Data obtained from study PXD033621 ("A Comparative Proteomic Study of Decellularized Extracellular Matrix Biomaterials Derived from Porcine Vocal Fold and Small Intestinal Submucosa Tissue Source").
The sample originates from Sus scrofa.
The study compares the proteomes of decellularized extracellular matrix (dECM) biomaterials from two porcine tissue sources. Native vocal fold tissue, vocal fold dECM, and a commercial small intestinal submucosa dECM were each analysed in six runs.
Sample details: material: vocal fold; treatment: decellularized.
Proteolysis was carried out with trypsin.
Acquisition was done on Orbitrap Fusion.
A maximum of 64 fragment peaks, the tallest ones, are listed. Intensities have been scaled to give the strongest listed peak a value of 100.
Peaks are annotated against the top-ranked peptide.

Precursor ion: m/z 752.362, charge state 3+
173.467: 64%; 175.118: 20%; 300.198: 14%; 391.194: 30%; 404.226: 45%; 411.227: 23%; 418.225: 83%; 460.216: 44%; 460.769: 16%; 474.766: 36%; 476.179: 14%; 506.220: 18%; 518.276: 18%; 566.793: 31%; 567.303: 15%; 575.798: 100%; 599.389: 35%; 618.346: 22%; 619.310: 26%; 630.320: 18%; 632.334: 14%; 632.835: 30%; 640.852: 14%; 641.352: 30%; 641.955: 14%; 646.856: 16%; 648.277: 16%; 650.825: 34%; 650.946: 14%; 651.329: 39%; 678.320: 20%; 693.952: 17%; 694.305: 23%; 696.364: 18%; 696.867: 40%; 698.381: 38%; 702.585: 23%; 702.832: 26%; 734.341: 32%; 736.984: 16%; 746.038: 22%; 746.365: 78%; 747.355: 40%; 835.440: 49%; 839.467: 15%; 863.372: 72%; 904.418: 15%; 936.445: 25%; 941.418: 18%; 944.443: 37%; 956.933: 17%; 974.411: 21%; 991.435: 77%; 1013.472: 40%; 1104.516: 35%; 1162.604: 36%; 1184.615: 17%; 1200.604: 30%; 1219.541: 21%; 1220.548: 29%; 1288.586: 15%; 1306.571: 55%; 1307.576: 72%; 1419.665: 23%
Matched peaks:
y(1): 175.118
y(3): 391.194
b(7)²⁺: 418.225
b(8)²⁺: 474.766
y(4): 506.220
b(9)²⁺: 518.276
b(10)-H2O²⁺: 566.793
b(10)²⁺: 575.798
y(5): 619.310
b(11)²⁺: 632.334
b(11)²⁺+i: 632.835
b(5): 641.352
b(12)²⁺: 696.364
b(12)²⁺+i: 696.867
b(6): 698.381
y(6): 734.341
precursor-H2O³⁺: 746.038
precursor-NH3³⁺: 746.365
b(7): 835.440
y(7): 863.372
y(8)-NH3: 974.411
y(8): 991.435
y(9): 1104.516
y(10): 1219.541
y(10)+i: 1220.548
y(11): 1306.571
y(11)+i: 1307.576
y(12): 1419.665
Sequence: IRELEGHISDLQEDLDSER at M+1 (prob. 90%)
Modified residues: none | Monoisotopic mass: 2253.0873 Da | Share of listed intensity explained: 56% | Observed mass: 2254.064 Da (M+1 peak) | Order taken from the database: I1-E5, S17-E18